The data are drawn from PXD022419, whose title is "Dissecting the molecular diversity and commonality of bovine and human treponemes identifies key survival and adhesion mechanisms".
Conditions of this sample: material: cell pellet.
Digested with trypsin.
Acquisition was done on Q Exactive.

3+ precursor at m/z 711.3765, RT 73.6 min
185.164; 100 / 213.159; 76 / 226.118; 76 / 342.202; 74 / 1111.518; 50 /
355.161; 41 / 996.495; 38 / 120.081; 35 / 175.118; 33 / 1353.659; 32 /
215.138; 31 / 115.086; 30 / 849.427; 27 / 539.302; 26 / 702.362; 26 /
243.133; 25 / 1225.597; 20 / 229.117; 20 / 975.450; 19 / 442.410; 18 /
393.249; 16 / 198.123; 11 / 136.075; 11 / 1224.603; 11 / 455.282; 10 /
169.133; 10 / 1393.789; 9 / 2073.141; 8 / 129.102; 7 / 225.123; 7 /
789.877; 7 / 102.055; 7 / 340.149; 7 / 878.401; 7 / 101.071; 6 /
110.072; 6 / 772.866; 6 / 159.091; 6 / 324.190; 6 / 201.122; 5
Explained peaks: y1 = 175.118 | y4 = 539.302 | y5 = 702.362 | y6 = 849.427 | y7 = 996.495 | y8 = 1111.518 | y9 = 1224.603 | y10 = 1353.659 | y12(2+) = 789.877 | b2 = 213.159 | b3 = 342.202 | b4 = 455.282 | b3-H2O = 324.190 | a2 = 185.164 | internal PQ-CO = 198.123 | internal VE-CO = 201.122 | internal EL-CO = 215.138 | internal EL-H2O = 225.123 | internal PQ = 226.118 | internal VE = 229.117 | internal EL = 243.133 | internal PQE = 355.161 | imm(Q) = 101.071 | imm(E) = 102.055 | imm(H) = 110.072 | imm(F) = 120.081 | imm(Y) = 136.075
Sequence: LVELVPQEIDFFYHVQR
Estimated confidence: near certain
Modified residues: none | Chemical formula: C101H150N24O27 | Mass error: -1.2 ppm | Cleavages seen: 12 of 16 | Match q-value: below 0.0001 | Stretches of unproven order: L1-V2, P6-Q7, H14-Q16